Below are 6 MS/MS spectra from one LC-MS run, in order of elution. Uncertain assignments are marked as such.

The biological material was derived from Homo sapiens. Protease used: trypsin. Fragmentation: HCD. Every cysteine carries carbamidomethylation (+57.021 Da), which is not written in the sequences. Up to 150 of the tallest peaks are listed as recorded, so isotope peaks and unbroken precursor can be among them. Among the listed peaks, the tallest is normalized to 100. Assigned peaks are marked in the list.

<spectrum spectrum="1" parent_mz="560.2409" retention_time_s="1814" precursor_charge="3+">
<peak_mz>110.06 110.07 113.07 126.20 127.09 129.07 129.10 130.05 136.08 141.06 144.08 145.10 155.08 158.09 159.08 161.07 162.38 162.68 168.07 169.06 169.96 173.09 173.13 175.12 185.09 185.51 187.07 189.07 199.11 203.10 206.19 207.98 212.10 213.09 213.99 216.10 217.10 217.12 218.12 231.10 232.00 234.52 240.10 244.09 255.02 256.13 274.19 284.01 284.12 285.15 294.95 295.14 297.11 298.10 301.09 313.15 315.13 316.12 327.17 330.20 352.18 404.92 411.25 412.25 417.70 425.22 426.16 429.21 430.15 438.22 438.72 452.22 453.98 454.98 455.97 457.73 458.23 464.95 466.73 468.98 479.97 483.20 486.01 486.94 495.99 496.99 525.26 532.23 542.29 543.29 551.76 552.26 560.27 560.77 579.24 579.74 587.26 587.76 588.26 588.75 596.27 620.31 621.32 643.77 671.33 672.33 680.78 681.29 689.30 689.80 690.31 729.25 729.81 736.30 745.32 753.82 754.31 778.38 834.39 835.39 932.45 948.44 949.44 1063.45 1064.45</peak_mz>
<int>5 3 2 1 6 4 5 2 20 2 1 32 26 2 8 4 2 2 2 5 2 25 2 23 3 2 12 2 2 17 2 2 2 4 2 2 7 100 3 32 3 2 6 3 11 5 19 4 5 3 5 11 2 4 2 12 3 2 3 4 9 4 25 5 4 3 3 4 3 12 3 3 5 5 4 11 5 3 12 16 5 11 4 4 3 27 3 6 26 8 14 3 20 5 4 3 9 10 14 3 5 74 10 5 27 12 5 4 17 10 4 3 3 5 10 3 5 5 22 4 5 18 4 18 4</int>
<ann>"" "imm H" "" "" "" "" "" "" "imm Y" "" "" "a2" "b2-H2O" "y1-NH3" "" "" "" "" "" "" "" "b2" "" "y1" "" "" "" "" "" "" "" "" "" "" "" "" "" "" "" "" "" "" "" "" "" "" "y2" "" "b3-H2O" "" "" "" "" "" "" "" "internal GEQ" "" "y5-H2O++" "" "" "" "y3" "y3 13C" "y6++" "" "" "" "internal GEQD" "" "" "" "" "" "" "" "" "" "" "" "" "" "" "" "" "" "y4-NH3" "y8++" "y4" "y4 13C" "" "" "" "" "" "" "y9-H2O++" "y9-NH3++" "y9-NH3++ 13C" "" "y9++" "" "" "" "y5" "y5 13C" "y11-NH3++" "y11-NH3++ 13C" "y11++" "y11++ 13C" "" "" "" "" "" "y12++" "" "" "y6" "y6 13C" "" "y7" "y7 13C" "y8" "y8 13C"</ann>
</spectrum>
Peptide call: ATQ[Deamidated]GEQDNYEMHVR [99%]
Error: -2.6 ppm
Precursor neutral mass: 1677.701 Da
Residues the ladder does not order: A1-T2, G4-E5

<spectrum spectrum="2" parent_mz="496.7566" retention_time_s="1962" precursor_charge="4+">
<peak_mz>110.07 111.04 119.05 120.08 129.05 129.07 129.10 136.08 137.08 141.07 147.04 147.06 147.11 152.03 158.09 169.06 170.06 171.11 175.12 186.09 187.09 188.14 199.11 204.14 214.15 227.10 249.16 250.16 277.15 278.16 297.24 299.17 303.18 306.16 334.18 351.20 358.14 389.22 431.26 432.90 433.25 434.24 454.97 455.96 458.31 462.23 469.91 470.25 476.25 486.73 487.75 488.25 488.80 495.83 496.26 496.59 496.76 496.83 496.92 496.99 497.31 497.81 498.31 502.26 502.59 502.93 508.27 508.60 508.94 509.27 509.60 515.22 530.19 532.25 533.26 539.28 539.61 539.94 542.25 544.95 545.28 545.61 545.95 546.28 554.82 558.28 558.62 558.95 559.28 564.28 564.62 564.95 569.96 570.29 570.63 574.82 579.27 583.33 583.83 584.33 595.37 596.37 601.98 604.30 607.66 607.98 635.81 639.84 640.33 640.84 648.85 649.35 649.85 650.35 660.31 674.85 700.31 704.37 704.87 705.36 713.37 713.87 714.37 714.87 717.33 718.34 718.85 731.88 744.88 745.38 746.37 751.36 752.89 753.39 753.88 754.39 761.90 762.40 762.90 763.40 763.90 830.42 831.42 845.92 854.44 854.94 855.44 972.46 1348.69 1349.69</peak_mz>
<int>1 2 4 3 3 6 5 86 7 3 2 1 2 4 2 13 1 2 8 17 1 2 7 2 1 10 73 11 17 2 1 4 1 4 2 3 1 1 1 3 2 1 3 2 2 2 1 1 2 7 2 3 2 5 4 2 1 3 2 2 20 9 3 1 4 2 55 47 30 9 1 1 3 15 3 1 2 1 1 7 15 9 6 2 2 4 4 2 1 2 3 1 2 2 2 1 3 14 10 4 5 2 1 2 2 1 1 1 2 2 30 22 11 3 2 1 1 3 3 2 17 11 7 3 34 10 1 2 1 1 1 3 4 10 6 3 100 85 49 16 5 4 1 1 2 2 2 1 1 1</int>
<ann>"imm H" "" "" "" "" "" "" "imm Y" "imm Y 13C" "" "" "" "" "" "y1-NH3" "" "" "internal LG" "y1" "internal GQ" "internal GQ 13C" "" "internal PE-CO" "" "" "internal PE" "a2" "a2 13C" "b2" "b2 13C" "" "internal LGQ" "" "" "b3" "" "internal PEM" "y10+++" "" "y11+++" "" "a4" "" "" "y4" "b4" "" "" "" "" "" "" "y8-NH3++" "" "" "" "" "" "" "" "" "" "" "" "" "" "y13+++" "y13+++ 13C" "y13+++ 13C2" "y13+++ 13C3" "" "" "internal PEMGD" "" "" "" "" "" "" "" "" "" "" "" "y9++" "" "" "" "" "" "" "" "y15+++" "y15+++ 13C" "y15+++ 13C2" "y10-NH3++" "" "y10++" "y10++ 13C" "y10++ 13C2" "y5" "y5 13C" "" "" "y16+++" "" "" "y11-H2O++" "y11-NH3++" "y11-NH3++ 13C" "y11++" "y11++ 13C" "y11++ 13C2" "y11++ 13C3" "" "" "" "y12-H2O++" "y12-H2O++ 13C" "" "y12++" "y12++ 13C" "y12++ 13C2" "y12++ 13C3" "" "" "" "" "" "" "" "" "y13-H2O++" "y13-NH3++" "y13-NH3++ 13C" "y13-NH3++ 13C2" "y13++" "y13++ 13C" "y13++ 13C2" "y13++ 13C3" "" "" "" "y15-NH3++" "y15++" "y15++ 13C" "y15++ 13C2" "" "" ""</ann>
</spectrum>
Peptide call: YLGQPEMGDKNRHALVR [99%]
Error: -6.8 ppm
Precursor neutral mass: 1982.997 Da
Residues the ladder does not order: D9-R12, A14-V16

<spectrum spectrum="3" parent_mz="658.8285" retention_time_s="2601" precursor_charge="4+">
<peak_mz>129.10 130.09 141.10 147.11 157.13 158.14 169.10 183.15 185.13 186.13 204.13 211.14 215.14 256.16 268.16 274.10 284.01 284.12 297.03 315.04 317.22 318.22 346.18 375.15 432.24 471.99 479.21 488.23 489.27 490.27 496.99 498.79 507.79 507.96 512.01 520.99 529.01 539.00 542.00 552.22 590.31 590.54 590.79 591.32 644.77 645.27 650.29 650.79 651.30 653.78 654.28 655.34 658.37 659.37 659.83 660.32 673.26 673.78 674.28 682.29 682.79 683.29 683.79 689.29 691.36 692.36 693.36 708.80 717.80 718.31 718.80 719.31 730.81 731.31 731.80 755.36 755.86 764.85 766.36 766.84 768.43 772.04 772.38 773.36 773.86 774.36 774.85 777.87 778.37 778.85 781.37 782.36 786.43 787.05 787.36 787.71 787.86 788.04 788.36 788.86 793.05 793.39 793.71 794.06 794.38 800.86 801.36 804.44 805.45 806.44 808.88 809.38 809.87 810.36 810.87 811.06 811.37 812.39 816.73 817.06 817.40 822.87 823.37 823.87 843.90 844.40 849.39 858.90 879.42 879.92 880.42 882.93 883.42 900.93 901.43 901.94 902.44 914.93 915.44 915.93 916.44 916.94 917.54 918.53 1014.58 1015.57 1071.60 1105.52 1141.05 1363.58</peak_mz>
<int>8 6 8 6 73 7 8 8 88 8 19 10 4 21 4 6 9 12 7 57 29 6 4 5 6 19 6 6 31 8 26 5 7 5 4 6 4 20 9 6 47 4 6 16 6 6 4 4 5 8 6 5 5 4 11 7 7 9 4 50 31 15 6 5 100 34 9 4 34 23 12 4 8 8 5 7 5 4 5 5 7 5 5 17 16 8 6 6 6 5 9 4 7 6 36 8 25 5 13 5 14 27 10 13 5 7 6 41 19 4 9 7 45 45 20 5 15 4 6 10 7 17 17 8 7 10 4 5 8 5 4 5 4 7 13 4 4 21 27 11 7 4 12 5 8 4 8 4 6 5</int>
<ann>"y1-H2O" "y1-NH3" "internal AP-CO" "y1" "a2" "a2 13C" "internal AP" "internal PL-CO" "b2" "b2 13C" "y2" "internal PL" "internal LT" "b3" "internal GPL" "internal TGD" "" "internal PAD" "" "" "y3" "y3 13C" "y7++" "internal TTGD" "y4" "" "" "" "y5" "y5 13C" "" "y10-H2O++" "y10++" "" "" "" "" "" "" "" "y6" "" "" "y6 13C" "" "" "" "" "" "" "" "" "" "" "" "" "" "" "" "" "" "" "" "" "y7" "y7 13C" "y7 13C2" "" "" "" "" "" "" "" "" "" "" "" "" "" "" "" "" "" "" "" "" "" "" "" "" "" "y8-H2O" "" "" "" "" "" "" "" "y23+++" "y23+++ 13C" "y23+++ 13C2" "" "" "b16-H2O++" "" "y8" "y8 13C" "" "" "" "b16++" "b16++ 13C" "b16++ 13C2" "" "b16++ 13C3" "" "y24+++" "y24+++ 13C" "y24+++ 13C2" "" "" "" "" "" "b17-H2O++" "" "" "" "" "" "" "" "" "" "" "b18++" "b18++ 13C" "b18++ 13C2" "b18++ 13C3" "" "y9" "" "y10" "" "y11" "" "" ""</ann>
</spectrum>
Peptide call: ALAPADLM[Oxidation]EHHSGSQGPLLTTGDLGK [99%]
Error: -4.3 ppm
Precursor neutral mass: 2631.285 Da
Residues the ladder does not order: A1-L2, P4-Q15

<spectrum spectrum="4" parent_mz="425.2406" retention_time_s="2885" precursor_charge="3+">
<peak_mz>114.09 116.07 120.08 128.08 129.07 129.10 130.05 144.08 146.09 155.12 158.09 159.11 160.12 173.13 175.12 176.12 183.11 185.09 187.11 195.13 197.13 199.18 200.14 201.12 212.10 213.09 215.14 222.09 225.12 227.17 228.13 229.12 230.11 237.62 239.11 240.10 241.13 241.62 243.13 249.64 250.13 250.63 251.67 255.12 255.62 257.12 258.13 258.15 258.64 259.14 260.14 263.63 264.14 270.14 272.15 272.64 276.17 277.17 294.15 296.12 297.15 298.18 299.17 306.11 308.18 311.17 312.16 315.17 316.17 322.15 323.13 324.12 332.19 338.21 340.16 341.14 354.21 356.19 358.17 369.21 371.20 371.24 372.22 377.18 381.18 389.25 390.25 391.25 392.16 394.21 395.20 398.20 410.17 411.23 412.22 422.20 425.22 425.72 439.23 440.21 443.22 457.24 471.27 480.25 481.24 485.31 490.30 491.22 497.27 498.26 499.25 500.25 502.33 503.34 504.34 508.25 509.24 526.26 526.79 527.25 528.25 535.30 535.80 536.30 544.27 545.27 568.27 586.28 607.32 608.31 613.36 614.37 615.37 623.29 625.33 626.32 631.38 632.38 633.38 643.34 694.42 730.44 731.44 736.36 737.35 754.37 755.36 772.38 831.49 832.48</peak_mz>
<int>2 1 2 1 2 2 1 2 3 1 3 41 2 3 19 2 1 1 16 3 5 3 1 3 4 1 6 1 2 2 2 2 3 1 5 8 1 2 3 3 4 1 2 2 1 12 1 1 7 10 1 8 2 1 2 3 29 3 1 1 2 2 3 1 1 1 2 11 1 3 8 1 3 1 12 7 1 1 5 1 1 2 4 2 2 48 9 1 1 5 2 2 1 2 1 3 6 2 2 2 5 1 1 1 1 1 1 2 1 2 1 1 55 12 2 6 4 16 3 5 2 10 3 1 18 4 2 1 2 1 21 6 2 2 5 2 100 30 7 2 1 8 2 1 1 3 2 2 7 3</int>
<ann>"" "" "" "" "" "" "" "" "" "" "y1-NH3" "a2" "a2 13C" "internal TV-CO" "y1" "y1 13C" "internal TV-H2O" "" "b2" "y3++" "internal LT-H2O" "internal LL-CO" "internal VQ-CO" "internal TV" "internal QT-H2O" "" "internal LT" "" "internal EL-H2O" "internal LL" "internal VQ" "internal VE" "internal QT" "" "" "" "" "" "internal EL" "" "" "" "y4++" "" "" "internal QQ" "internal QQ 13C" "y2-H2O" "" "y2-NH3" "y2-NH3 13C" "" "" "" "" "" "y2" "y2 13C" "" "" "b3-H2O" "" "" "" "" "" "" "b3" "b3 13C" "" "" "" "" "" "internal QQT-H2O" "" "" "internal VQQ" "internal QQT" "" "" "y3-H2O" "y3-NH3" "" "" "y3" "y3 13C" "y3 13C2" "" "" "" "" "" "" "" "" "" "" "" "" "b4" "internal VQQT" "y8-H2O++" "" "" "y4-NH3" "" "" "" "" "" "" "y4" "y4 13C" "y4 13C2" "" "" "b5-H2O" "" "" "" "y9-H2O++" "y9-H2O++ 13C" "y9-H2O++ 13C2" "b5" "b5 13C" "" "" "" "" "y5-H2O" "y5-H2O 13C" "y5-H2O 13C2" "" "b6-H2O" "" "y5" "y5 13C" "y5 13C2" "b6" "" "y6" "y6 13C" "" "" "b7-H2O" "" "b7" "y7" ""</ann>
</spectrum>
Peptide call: SVQQTVELLTR [99%]
Error: -3.0 ppm
Precursor neutral mass: 1272.700 Da
Residues the ladder does not order: S1-V2

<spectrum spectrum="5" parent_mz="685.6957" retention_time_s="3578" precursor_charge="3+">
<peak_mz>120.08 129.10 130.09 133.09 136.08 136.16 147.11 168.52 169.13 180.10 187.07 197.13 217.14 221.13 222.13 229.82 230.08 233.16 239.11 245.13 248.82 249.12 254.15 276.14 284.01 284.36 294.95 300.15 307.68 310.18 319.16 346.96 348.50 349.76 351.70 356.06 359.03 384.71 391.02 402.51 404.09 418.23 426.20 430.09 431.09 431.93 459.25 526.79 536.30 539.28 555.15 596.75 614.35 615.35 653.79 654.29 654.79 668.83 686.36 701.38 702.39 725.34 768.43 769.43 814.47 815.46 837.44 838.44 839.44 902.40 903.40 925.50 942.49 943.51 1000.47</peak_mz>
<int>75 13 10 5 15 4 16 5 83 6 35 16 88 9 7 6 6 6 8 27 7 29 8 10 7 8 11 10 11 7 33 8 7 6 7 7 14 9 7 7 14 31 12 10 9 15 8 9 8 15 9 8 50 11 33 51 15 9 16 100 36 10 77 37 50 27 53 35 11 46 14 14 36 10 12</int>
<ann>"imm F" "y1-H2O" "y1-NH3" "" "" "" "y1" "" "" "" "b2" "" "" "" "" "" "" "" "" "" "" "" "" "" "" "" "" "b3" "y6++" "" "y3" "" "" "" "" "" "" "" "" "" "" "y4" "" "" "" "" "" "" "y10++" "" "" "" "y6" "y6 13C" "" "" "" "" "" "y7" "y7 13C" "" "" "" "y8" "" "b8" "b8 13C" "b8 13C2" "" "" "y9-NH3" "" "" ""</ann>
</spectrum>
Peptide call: EGLPVNNIFQ[Deamidated]QISPVVGDK [35%]; EGLPVNN[Deamidated]IFQQISPVVGDK [25%]; EGLPVNNIFQQ[Deamidated]ISPVVGDK [15%]; EGLPVN[Deamidated]NIFQQISPVVGDK [15%]
Precursor neutral mass: 2054.065 Da

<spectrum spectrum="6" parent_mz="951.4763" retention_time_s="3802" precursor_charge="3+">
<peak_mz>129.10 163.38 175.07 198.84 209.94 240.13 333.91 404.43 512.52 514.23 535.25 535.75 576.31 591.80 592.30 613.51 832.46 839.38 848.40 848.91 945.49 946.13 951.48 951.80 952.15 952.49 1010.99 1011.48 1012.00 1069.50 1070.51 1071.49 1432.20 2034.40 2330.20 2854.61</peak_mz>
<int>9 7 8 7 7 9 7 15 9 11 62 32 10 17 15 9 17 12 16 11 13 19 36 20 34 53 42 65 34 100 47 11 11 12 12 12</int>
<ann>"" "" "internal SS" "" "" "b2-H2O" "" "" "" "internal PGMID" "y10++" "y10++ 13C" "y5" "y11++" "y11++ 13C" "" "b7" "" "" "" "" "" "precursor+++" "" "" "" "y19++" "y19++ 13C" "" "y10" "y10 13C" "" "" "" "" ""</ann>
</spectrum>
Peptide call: EKLSNFLPDLPGMIDLPGSHDNSSLR [60%]
Precursor neutral mass: 2851.407 Da